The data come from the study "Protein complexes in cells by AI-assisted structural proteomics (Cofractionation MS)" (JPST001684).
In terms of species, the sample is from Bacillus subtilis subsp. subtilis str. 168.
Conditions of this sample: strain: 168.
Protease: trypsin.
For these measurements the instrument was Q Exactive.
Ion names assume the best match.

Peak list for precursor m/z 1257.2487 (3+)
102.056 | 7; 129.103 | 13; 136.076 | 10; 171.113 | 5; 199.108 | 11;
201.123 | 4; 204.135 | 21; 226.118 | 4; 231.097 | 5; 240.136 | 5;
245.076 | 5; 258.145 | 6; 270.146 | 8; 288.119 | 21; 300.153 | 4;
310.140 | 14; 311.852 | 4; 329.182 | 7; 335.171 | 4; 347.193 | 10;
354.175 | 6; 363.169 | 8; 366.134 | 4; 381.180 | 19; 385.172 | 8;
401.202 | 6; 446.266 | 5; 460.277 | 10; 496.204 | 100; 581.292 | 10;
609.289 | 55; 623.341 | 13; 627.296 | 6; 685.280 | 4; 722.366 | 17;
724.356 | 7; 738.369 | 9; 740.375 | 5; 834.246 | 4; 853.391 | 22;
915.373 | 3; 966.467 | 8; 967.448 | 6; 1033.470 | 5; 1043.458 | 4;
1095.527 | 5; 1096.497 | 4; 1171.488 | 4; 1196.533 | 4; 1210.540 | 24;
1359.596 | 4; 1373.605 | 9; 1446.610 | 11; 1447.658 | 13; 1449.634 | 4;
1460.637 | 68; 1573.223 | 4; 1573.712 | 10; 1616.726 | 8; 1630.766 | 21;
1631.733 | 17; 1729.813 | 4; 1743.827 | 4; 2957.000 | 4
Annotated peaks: 102.056: a1; 129.103: y1-H2O; 136.076: immonium Y; 171.113: internal-LG; 199.108: a2; 201.123: internal-IS; 204.135: y2; 226.118: internal-PQ; 231.097: internal-ET; 245.076: internal-DE; 258.145: internal-EK; 270.146: internal-PTA; 288.119: internal-TAD; 300.153: a3; 310.140: b3-H2O; 329.182: y3-H2O; 347.193: y3; 354.175: internal-PQQ; 381.180: b4-H2O; 385.172: internal-PTAD; 401.202: internal-TADL; 460.277: y4; 496.204: b5-H2O; 609.289: b6-H2O; 623.341: y5; 627.296: b6; 685.280: internal-PQQSDE; 722.366: b7-H2O; 724.356: b13-H2O++; 738.369: y6; 740.375: b7; 853.391: y7; 966.467: y8; 1043.458: y18-NH3++; 1095.527: y9; 1210.540: y10; 1373.605: y11; 1449.634: y25-NH3++; 1460.637: y12; 1573.712: y13; 1630.766: y14; 1743.827: y15
Likeliest peptide: EPTADLLDEKPQQSDETELGISYDEIDDYLE(+14.02)GK
Certainty: 90%
Other possibilities: n/a
PTMs: methylation on E31 | Theoretical neutral mass: 3768.7265 Da | Precursor error: -0.6 ppm | Bond coverage: 16 of 32 | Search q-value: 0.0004 | Species: Bacillus subtilis | Neutral mass: 3768.724 Da